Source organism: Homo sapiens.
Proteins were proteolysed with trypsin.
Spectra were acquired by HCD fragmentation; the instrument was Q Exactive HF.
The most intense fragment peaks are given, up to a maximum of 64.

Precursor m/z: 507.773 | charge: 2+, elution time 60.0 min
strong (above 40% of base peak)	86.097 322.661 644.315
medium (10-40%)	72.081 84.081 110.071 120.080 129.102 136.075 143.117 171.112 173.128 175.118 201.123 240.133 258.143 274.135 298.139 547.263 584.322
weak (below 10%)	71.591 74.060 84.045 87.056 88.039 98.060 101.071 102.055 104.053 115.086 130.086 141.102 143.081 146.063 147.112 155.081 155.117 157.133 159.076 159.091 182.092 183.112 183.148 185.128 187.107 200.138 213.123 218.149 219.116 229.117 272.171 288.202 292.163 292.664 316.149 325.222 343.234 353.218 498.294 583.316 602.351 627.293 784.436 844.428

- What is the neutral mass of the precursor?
  1013.531 Da, i.e. (m/z − 1.00728) × 2.

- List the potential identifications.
  GLSLPPACTR (confidence 99%)

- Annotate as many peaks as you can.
  immonium L/I 86.097, y6 644.315, y6(2+) 322.661, b3-18 240.133, a2 143.117, int LS 201.123, b3 258.143, b2 171.112, y1 175.118, y5 547.263, int LS-28 173.128, y5(2+) 274.135, b4-18 353.218, y6-17 627.293, int LS-18 183.112, y8 844.428, immonium T 74.060

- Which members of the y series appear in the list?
  y1, y5, y6 and y8.

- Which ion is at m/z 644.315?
  m/z 644.315, ion y6, the last 6 residues (PPACTR), charge 1+.

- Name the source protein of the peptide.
  Creatine kinase S-type, mitochondrial (CKMT2, P17540), residues 173 to 182; it is shared, with other genes numbering 1.